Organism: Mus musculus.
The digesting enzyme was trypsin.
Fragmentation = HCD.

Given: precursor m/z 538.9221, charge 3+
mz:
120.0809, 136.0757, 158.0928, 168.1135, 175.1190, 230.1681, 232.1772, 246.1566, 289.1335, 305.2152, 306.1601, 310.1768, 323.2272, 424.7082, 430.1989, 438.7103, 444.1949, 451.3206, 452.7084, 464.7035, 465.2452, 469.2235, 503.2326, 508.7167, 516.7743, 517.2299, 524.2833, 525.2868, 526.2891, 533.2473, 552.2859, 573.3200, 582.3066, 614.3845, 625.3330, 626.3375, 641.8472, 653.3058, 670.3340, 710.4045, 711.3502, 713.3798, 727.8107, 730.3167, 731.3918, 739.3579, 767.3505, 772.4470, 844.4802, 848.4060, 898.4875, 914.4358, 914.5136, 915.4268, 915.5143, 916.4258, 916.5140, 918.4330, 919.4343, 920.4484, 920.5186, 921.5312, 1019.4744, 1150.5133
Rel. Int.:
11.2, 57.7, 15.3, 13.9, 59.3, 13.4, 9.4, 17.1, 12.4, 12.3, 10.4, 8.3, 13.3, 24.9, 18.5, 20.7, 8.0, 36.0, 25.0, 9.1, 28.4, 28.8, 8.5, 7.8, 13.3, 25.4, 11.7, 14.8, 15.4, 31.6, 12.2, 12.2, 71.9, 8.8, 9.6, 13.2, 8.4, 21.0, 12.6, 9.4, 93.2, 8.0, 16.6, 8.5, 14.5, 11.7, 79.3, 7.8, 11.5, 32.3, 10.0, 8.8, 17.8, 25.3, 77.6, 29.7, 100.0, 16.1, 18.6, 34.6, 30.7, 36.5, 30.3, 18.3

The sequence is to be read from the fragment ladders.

The precursor, m/z 538.9221 with charge state 3+, has neutral mass 1613.744 Da.

For the y series, read from the C-terminus and start from water plus a proton (19.018):
y1 175.1190: +156.1012 = R
y2 306.1601: +131.0411 = M
y3 469.2235: +163.0634 = Y
y4 582.3066: +113.0831 = L/I
y5 711.3502: +129.0436 = E
y6 848.4060: +137.0558 = H
y8 1019.4744: +171.0684 = a gap (could be G + N, in either order)
y9 1150.5133: +131.0389 = M
Gap between the last y ion and the whole peptide (MH+): 464.24 = C(+57.02) with the terminal +304.21

b ions, from the N-terminus, starting at a proton (1.007):
b1 465.2452: +464.2379 = C(+57.02) with the terminal +304.21
b3 653.3058: +188.0606 = a gap (could be G + M, or S + T, in either order)
b4 767.3505: +114.0447 = N

Joining the ladders at b 653.3058 and y 1019.4744: 57.02 = G

The sequence assigned to this spectrum is [TMTpro]-C[Carbamidomethyl]MGNHELYMR, and its computed mass is 1613.744 Da. Note that the steps do not separate L from I.

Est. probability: 99%
Fragment annotation:
136.0757 → immonium Y
158.0928 → y1-NH3
175.1190 → y1
289.1335 → y2-NH3
305.2152 → tag ion
306.1601 → y2
424.7082 → y6^2
444.1949 → b5-NH3^2
452.7084 → b5^2
465.2452 → b1
469.2235 → y3
508.7167 → b6-NH3^2
517.2299 → b6^2
533.2473 → prec-NH3^3
582.3066 → y4
653.3058 → b3
711.3502 → y5
739.3579 → a4
767.3505 → b4
848.4060 → y6
1019.4744 → y8
1150.5133 → y9